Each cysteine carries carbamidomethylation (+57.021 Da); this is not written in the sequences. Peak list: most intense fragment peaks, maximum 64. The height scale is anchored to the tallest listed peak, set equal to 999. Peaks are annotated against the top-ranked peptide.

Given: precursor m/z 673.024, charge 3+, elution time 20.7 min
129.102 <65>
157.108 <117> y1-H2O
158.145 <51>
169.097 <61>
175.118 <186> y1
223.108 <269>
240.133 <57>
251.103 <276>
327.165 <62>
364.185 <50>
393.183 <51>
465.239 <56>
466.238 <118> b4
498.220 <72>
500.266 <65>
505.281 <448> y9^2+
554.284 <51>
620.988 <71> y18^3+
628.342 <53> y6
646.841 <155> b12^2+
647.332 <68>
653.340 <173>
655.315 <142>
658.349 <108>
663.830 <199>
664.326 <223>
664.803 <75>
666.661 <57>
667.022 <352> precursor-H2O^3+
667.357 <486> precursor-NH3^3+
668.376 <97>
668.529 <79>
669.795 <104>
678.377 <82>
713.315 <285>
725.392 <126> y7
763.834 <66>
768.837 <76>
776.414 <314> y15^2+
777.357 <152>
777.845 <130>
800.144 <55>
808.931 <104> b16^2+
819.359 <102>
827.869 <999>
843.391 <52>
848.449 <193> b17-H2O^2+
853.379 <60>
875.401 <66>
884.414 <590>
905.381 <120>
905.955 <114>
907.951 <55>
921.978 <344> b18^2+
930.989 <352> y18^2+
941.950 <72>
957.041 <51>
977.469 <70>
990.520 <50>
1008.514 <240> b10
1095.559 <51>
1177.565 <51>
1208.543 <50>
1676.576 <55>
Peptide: RPPDTAAVAEQRPGVAPER
Reliability: probable
Could also be: -
Formula: C85H141N29O28
Monoisotopic mass: 2016.0501 Da
Intensity explained: 38%
Observed mass: 2016.050 Da

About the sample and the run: Experimental condition: run type: standard. Ion dissociation was performed by HCD. No biological sample was used; the peptides were synthesised.